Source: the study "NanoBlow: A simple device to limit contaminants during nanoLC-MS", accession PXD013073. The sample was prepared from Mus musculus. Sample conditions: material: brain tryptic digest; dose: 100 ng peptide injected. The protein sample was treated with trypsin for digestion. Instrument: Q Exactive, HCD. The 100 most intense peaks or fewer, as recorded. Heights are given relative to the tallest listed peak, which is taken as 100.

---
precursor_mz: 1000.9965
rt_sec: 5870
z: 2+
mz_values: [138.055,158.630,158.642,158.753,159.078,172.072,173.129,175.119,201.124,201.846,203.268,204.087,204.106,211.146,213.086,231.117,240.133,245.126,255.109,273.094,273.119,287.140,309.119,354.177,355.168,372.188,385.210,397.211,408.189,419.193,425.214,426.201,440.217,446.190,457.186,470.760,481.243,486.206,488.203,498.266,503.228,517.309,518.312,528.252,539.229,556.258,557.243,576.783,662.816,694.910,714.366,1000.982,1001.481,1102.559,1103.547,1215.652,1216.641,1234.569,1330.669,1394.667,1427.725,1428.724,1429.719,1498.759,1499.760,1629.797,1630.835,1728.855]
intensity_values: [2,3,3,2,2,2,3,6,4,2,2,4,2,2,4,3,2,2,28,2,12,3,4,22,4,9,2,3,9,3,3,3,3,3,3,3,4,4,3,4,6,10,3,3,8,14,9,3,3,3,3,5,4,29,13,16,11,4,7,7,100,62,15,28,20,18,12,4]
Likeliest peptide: NGTVMAPDLPEMLDLAGTR
Certainty: 0.99
Other possibilities: none
Mods: none
Precursor error: +3.9 ppm
Explained intensity: 75%
Cleavages seen: 10 of 18
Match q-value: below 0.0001
Source protein: Microtubule-associated protein 2 (Map2, P20357)
Neutral mass: 1999.978 Da
Stretches of unproven order: N1-G2, P10-D14, L15-T18
Marked peaks: 1427.725 y13 | 1428.724 y13 isotope | 1102.559 y10 | 1498.759 y14 | 255.109 b3-H2O | 354.177 b4-H2O | 1499.760 y14 isotope | 1629.797 y15 | 1215.652 y11 | 1429.719 y13 2nd isotope | 556.258 b6-H2O | 273.119 b3 | 517.309 y5 | 557.243 b6-NH3 | 372.188 b4 | 1330.669 y12 | 503.228 b5 | 175.119 y1 | 1728.855 y16 | 213.086 int PD | 201.124 int TV | 486.206 b5-NH3 | 518.312 y5 isotope | 173.129 int TV-CO | 714.366 y13^2 | 397.211 int APDL | 231.117 int VM | 172.072 b2 | 245.126 a3 | 211.146 int LP | 159.078 int GT